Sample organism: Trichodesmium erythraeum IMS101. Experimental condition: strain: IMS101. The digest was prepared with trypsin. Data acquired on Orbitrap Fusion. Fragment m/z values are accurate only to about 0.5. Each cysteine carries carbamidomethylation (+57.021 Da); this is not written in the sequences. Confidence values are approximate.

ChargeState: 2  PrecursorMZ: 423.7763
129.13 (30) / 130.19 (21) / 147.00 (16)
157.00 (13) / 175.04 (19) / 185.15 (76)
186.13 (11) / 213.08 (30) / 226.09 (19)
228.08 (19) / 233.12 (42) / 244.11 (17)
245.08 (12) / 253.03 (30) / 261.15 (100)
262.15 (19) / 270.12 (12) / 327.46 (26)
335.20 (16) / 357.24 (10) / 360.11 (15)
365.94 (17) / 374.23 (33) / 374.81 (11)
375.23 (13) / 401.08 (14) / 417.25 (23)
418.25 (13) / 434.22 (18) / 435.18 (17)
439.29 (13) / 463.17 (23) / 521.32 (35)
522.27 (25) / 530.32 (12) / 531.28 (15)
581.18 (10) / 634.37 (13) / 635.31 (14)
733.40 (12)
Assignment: IVIFLNK 99%
Calculated monoisotopic mass: 845.5375 Da
Precursor error: +0.7 ppm
Matched intensity: 42%
Bond coverage: 6 of 6
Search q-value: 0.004
Protein: Elongation factor Tu (tuf, Q118Z2)
Taxon: Trichodesmium erythraeum
Precursor neutral mass: 845.538 Da
Peptide ends: one end was not made by the enzyme
Residues the ladder does not order: none
Fragment assignments:
129.13: y1-18
147.00: y1
185.15: a2
213.08: b2
244.11: y2-17
261.15: y2
357.24: y3-17
374.23: y3
521.32: y4
634.37: y5
733.40: y6